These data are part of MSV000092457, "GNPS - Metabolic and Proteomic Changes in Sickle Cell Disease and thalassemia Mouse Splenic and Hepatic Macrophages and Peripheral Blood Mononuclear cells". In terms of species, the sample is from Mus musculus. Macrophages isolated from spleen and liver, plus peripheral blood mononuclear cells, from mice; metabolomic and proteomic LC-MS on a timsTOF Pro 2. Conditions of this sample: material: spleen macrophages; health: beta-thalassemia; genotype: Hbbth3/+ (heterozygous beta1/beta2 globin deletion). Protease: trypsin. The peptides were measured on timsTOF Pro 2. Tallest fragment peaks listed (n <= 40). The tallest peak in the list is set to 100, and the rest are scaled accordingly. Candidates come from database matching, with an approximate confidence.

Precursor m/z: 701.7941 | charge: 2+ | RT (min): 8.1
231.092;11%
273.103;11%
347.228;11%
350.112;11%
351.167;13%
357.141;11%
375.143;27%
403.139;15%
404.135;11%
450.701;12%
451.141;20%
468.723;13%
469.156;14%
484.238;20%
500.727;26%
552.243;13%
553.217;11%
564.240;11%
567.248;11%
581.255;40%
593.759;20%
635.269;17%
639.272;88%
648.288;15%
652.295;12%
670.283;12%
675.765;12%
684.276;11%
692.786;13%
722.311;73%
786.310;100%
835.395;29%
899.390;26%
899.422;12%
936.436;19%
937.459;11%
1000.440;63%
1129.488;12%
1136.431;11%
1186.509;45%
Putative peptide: SEGETIM(+15.99)SSNM(+15.99)GK
P(correct): 99%
Mods: oxidation on M7 and oxidation on M11; Calculated mass: 1401.5752 Da; Precursor mass error: -1.1 ppm; Bond coverage: 8 of 12; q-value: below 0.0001; From protein: Coatomer subunit delta (Arcn1, Q5XJY5)
Ions assigned:
231.092;11% n/a
273.103;11% n/a
347.228;11% n/a
350.112;11% n/a
351.167;13% y3
357.141;11% n/a
375.143;27% n/a
403.139;15% b4
404.135;11% n/a
450.701;12% n/a
451.141;20% n/a
468.723;13% y9-CH4SO++
469.156;14% n/a
484.238;20% n/a
500.727;26% y9++
552.243;13% y5
553.217;11% n/a
564.240;11% n/a
567.248;11% n/a
581.255;40% n/a
593.759;20% y11++
635.269;17% n/a
639.272;88% y6
648.288;15% n/a
652.295;12% n/a
670.283;12% n/a
675.765;12% n/a
684.276;11% n/a
692.786;13% p-H2O++
722.311;73% y7-CH4SO
786.310;100% y7
835.395;29% y8-CH4SO
899.390;26% y8
899.422;12% n/a
936.436;19% y9-CH4SO
937.459;11% n/a
1000.440;63% y9
1129.488;12% y10
1136.431;11% n/a
1186.509;45% y11